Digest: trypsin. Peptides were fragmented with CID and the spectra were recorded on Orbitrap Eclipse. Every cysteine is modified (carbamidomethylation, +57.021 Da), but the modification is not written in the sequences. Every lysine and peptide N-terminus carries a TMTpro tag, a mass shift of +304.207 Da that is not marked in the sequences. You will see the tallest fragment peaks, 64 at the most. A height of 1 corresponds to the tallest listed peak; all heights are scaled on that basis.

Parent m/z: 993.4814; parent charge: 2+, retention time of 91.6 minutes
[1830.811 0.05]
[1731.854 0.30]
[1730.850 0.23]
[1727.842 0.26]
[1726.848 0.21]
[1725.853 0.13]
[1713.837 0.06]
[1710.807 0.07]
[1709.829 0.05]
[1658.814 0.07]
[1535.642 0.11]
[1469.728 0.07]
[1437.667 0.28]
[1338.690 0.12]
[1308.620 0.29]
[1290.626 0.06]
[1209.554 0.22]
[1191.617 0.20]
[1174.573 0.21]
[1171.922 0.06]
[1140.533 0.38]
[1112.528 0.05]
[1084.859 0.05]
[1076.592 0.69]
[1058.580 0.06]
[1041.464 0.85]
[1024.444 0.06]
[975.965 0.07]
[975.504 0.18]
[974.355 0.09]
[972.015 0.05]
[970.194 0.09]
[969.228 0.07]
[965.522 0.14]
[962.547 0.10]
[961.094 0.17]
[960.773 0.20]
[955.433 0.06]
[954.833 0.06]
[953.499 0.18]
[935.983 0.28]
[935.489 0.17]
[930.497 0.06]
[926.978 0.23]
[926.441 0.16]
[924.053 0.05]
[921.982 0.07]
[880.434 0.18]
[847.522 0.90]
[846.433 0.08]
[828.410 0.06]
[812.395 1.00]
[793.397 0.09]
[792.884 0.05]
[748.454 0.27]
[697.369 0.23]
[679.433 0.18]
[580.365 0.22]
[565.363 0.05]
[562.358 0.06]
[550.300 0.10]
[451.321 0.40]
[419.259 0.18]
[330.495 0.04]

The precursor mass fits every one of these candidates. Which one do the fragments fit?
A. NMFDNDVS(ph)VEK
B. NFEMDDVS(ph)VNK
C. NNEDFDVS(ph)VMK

Result: A, NMFDNDVS(ph)VEK. How many b and y ions match? 13 for A, 5 for B and 3 for C.

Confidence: 0.99
Identified fragments:
419.26: b1
451.32: y1
550.30: b2
562.36: y2-H2O
580.37: y2
679.43: y3
697.37: b3
748.45: y4-H3PO4
812.40: b4
846.43: y4
847.52: y5-H3PO4
926.44: b5
962.55: y6-H3PO4
1024.44: b6-NH3
1041.46: b6
1076.59: y7-H3PO4
1140.53: b7
1174.57: y7
1191.62: y8-H3PO4
1209.55: b8-H3PO4
1308.62: b9-H3PO4
1338.69: y9-H3PO4
1437.67: b10-H3PO4
1469.73: y10-H3PO4
1535.64: b10